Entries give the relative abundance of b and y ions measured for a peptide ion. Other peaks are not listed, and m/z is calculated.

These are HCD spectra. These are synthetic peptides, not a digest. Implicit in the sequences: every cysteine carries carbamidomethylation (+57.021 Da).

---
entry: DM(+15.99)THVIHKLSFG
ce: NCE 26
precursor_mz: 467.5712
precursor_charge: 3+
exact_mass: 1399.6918
moz: [223.1077,263.0696,310.1397,344.6925,401.2345,423.2238,425.6974,450.7687,501.1762,519.2982,546.2869,551.3188,569.8220,589.8030,600.2446,643.3397,663.3372,688.3777,713.3287,801.4617]
intensity: [26,24,4,18,9,18,7,13,10,38,10,20,100,12,18,10,12,24,6,11]
label: ["y2","b2","y3","y6^2+","y7^2+","y4","b7^2+","y8^2+","b4","y9^2+","b9^2+","y5","y10^2+","b10^2+","b5","y11^2+","b11^2+","y6","b6","y7"]

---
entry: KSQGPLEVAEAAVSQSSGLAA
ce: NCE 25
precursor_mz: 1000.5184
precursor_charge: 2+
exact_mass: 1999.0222
moz: [161.0921,216.1343,274.1761,331.1976,344.1928,401.2143,418.2296,505.2617,520.2745,555.7931,591.3117,611.3511,633.3203,640.8459,684.3619,720.3522,740.3937,748.3912,791.9072,819.4207,835.4232,839.4622,863.9340,890.4578,910.4993,920.4760,955.9945,961.4949,1039.5419,1090.5375,1110.5790,1161.5746,1181.6161,1280.6844,1367.7166,1495.7751]
intensity: [9,5,6,7,8,8,13,27,5,12,32,13,18,24,14,52,30,21,60,22,23,61,53,17,33,87,80,12,40,9,42,10,50,100,15,11]
label: ["y2","b2","y3","y4","b3","b4","y5","y6","b10^2+","b11^2+","b12^2+","b6","y7","b13^2+","b14^2+","y8","b7","b15^2+","b16^2+","y9","b17^2+","b8","b18^2+","y10","b9","b19^2+","b20^2+","y11","b10","y12","b11","y13","b12","b13","b14","b15"]

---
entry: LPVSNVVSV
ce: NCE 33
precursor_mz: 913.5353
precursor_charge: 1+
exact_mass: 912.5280
moz: [118.0863,205.1183,211.1441,304.1867,310.2125,397.2445,403.2551,511.2875,604.3301,610.3559,709.4243,796.4564,800.4512]
intensity: [1,8,60,6,38,27,1,84,1,100,17,4,5]
label: ["y1","y2","b2","y3","b3","b4","y4","b5","y6","b6","b7","b8","y8"]

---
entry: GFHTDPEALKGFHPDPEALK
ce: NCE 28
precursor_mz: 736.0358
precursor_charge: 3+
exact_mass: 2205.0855
moz: [147.1128,260.1969,331.2340,342.1561,443.2037,453.7376,555.7825,557.3293,558.2307,619.8300,672.3563,711.8906,719.3491,769.4091,784.3260,824.9383,855.3632,882.4518,906.4680,932.9756,938.4366,968.4472,973.9552,1001.5051,1030.4972,1053.5364,1096.5422,1110.5579,1238.6528]
intensity: [22,12,14,56,16,14,13,96,57,11,4,8,36,64,3,100,8,34,15,59,9,12,13,6,18,3,9,23,7]
label: ["y1","y2","y3","b3","b4","y8^2+","y10^2+","y5","b5","y11^2+","y6","y13^2+","b13^2+","y7","b7","y15^2+","b8","y16^2+","y8","y17^2+","b17^2+","b9","b18^2+","y18^2+","b19^2+","y9","b10","y10","y11"]

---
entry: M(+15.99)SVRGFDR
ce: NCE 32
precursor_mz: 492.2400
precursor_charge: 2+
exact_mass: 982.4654
moz: [175.1190,235.0747,334.1431,375.2063,405.1842,418.7223,494.2358,694.3341,809.3610]
intensity: [100,5,3,6,3,8,27,4,32]
label: ["y1","b2","b3","y6^2+","b7^2+","y7^2+","y4","b6","b7"]

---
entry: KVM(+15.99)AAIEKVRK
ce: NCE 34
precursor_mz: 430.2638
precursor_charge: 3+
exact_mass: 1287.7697
moz: [147.1128,303.2139,330.2136,375.2061,386.7556,402.2823,422.2742,446.2432,457.7927,517.2803,530.3773,531.3104,580.8446,630.3643,659.4199,772.5040,843.5411,914.5782]
intensity: [8,14,9,10,12,78,10,29,15,55,82,52,24,20,100,35,22,34]
label: ["y1","y2","y5^2+","b3","y6^2+","y3","y7^2+","b4","y8^2+","b5","y4","y9^2+","y10^2+","b6","y5","y6","y7","y8"]

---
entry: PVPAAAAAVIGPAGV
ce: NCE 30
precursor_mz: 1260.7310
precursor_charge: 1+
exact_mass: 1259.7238
moz: [197.1284,294.1812,343.1976,365.2183,400.2191,436.2554,507.2926,513.3031,578.3297,612.3715,649.3668,683.4086,748.4352,861.5193,918.5407,1064.6099]
intensity: [5,2,12,12,16,18,26,11,37,3,100,1,64,16,10,4]
label: ["b2","b3","y4","b4","y5","b5","b6","y6","b7","y7","b8","y8","b9","b10","b11","y13"]